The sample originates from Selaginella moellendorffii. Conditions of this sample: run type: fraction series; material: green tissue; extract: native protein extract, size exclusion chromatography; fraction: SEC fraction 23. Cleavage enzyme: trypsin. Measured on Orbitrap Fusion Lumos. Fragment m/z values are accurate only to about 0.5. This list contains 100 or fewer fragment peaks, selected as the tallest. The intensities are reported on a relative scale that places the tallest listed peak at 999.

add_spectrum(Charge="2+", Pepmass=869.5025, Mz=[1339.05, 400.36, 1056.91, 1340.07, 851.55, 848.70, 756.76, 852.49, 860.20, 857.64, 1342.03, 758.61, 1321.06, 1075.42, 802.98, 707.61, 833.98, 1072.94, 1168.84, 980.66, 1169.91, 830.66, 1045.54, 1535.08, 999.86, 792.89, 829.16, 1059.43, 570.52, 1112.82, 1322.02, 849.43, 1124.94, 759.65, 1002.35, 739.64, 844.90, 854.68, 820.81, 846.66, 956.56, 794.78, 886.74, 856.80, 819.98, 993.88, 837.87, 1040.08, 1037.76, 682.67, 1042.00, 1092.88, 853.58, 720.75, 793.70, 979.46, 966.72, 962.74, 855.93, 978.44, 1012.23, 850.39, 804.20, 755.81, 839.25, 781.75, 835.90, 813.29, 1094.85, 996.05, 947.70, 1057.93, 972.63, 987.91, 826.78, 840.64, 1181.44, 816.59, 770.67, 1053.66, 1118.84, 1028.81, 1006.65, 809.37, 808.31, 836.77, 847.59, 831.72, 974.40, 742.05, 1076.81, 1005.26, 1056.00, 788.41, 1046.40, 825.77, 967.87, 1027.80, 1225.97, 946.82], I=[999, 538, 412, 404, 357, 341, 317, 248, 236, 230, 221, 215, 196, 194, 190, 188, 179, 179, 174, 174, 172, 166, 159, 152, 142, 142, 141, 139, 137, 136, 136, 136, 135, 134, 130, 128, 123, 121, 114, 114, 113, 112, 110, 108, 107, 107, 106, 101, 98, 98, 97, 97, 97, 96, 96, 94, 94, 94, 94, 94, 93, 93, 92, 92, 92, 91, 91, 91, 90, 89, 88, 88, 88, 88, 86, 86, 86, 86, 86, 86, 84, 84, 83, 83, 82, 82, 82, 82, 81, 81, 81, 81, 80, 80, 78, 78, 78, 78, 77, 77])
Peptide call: ILGLGDLGLQGMGIPVGK
Estimated probability: 0.90
Other candidates: ILGLGDLGIQGMGIPVGK, 0.05
Mass alone cannot separate the I and L versions.
Modifications: none | Elemental formula: C78H136N20O22S | Backbone bonds with an ion: 12 of 17 | Neutral mass: 1736.990 Da | Order not shown by the fragments: G3-L4, G5-L7, P15-V16, G17-K18
Peak identities for the leading candidate: y4 (400.36), y6 (570.52), y8 (758.61), y9 (886.74), y10 (999.86), y11 (1056.91), y14 (1342.03), y16++ (756.76), y17++ (813.29), b7 (682.67), b8 (739.64), b10 (980.66), b11 (1037.76), b12 (1168.84), b13 (1225.97), b14 (1339.05), b16 (1535.08), b10-H2O (962.74), y8 iso1 (759.65), y11 iso1 (1057.93), b14 iso1 (1340.07)